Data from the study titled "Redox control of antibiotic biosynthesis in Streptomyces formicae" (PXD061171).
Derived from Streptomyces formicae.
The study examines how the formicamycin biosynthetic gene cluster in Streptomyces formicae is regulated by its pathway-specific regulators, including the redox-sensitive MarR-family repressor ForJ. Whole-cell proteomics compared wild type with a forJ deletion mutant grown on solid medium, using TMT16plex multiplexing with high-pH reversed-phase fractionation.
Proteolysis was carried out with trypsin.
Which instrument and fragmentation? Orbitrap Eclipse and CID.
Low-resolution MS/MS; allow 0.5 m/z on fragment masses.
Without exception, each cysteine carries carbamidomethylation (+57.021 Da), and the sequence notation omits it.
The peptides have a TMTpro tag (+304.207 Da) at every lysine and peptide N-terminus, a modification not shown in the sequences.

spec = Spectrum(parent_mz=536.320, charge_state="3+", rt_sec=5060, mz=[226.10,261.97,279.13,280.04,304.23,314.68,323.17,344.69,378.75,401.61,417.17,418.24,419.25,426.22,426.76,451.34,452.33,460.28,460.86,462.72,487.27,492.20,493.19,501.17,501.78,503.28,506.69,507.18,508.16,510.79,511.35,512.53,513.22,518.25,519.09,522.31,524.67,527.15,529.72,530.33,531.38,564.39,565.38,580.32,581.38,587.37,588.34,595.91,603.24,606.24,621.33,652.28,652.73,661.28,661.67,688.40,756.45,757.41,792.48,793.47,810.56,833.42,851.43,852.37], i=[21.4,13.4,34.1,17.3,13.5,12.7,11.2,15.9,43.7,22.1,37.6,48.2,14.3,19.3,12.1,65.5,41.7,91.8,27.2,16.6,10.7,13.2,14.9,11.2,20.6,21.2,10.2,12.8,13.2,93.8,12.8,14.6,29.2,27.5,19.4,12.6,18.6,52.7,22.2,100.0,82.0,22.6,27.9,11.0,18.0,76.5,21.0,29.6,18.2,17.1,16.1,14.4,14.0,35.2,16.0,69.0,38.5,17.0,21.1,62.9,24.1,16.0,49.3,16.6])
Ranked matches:
1) LLPQYTGLIER: confident, 99%
Modifications: only the fixed ones | Theoretical neutral mass: 1605.9415 Da | Matched intensity: 43% | Cleavages seen: 7 of 10 | Species: Streptomyces formicae | Residues whose order the peaks leave open: L2-Q4, E10-R11
What each peak is:
304.23 y_2+
344.69 y_6++
417.17 y_3+
418.24 b_1+
419.25 b_1+ isotope
426.22 y_7++
451.34 b_5-H2O++
460.28 b_5++
510.79 b_6++
530.33 y_4+
587.37 y_5+
588.34 y_5+ isotope
688.40 y_6+
756.45 b_4+
757.41 b_4+ isotope
851.43 y_7+
852.37 y_7+ isotope